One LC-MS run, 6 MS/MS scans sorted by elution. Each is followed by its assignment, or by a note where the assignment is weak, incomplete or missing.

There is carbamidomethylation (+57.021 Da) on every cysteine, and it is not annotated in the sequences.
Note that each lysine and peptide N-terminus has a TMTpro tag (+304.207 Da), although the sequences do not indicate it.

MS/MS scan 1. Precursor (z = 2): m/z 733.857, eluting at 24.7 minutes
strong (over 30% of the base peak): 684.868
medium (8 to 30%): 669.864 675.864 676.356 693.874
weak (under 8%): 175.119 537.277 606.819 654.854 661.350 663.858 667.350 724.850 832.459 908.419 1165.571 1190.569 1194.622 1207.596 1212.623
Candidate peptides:
- RSQSS[+79.9663]SQFR	less likely
- RS[+79.9663]QSSSQFR	less likely
- RSQS[+79.9663]SSQFR	less likely
Too few site-determining ions to place the modification firmly.
Peaks accounted for (first sequence): 175.119 -> y1; 537.277 -> y4; 684.868 -> parent-H3PO4(2+); 724.850 -> parent-H2O(2+); 832.459 -> b5-H3PO4; 908.419 -> y8-H3PO4; 1194.622 -> b8-H3PO4

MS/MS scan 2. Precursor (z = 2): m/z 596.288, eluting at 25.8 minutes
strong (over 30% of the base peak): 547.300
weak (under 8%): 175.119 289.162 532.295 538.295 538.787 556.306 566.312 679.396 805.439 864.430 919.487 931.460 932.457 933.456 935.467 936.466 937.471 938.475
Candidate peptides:
- SSSLGS[+79.9663]NR	almost certain
Modified residues: phosphorylation on S6 | Molecular formula: C38[13C]7H80N13[15N]2O20P
Peaks accounted for: 175.119 -> y1; 289.162 -> y2; 547.300 -> parent-H3PO4(2+); 566.312 -> b3; 679.396 -> b4; 805.439 -> b6-H3PO4; 919.487 -> b7-H3PO4

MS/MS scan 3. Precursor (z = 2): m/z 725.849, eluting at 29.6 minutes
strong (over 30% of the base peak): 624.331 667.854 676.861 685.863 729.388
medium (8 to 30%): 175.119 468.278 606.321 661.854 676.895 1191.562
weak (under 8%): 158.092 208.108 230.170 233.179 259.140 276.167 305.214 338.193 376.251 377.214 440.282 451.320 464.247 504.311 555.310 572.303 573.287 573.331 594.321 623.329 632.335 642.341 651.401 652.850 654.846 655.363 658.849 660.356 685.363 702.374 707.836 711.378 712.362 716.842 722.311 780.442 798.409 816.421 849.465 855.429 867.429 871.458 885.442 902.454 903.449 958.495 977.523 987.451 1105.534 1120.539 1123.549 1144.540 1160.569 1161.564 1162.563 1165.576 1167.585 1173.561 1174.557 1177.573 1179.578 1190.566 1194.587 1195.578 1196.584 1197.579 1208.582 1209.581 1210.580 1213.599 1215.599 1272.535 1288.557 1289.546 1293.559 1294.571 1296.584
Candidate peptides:
- YSS[+79.9663]PPASTTR	highly likely
Modified residues: phosphorylation on S3 | Molecular formula: C53[13C]7H97N14[15N]2O23P
Peaks accounted for: 158.092 -> y1-NH3; 175.119 -> y1; 259.140 -> y2-NH3; 276.167 -> y2; 305.214 -> intact tag; 377.214 -> y3; 440.282 -> a1; 464.247 -> y4; 468.278 -> b1; 555.310 -> b2; 624.331 -> b3-H3PO4; 632.335 -> y6; 676.861 -> parent-H3PO4(2+); 711.378 -> y7-H2O; 712.362 -> y7-NH3; 716.842 -> parent-H2O(2+); 722.311 -> b3; 729.388 -> y7; 798.409 -> y8-H3PO4; 885.442 -> y9-H3PO4; 987.451 -> b6

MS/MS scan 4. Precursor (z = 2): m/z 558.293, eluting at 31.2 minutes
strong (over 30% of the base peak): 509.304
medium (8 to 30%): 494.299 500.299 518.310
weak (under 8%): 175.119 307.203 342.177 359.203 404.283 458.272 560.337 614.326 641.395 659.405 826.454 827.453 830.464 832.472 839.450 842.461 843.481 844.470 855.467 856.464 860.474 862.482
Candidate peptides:
- VSS[+79.9663]VPSR	about even
- VS[+79.9663]SVPSR	about even
Too few site-determining ions to place the modification firmly.
Peaks accounted for (first sequence): 175.119 -> y1; 342.177 -> y3-NH3; 359.203 -> y3; 404.283 -> b1; 458.272 -> y4; 509.304 -> parent-H3PO4(2+); 560.337 -> b3-H3PO4; 614.326 -> y6-H3PO4; 659.405 -> b4-H3PO4; 843.481 -> b6-H3PO4

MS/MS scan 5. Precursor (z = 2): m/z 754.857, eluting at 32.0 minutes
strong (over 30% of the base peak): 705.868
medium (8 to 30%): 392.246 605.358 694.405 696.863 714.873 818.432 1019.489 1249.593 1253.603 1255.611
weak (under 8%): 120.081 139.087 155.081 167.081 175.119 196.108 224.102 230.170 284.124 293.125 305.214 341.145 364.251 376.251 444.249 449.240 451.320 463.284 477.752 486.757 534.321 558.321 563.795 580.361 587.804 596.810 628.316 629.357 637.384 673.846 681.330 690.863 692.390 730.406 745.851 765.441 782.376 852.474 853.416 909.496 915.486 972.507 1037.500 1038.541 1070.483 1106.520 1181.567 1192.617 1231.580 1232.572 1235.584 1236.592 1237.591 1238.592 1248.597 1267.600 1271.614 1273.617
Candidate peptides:
- SPS[+79.9663]ATGQSSFR	more likely than not
- S[+79.9663]PSATGQSSFR	less likely
Too few site-determining ions to place the modification firmly.
Peaks accounted for (first sequence): 120.081 -> F immonium; 175.119 -> y1; 305.214 -> intact tag; 364.251 -> a1; 392.246 -> b1; 558.321 -> b3-H3PO4; 629.357 -> b4-H3PO4; 681.330 -> y6; 705.868 -> parent-H3PO4(2+); 730.406 -> b5-H3PO4; 745.851 -> parent-H2O(2+); 782.376 -> y7; 853.416 -> y8; 915.486 -> b7-H3PO4; 1019.489 -> y10-H3PO4

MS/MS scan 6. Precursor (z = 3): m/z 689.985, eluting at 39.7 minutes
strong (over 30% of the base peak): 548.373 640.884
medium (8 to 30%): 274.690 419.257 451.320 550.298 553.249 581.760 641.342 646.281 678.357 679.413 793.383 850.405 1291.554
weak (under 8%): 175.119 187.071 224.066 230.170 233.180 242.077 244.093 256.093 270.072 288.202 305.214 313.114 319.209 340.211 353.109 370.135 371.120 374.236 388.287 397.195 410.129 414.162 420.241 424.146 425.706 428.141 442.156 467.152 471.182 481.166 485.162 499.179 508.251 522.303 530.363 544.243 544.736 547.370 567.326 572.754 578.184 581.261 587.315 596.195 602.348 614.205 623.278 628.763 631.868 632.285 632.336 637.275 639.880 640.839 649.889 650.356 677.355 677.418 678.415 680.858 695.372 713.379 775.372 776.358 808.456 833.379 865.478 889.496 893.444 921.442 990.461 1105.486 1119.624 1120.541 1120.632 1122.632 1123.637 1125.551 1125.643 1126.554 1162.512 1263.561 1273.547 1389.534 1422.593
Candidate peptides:
- NMQDGAS[+79.9663]DGEMPK	almost certain
Modified residues: phosphorylation on S7 | Molecular formula: C69[13C]14H137N18[15N]4O32PS2
Peaks accounted for: 187.071 -> int GE; 244.093 -> int QD; 274.690 -> y2(2+); 305.214 -> intact tag; 340.211 -> y3(2+); 419.257 -> b1; 451.320 -> y1; 522.303 -> a2; 530.363 -> y2-H2O; 548.373 -> y2; 550.298 -> b2; 650.356 -> a3; 678.357 -> b3; 679.413 -> y3; 775.372 -> b4-H2O; 776.358 -> b4-NH3; 793.383 -> b4; 808.456 -> y4; 833.379 -> b5-NH3; 850.405 -> b5; 865.478 -> y5; 893.444 -> a6; 921.442 -> b6; 990.461 -> b7-H3PO4; 1105.486 -> b8-H3PO4; 1162.512 -> b9-H3PO4; 1291.554 -> b10-H3PO4; 1389.534 -> b10; 1422.593 -> b11-H3PO4

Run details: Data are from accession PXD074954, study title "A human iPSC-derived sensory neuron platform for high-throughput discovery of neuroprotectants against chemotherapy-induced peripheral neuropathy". The sample originates from Homo sapiens. Recorded for this sample: run type: fraction series; extract: Fe-NTA phosphopeptide enrichment; fraction: 11. Protease: trypsin. Instrument: Orbitrap Ascend (fragmentation by HCD).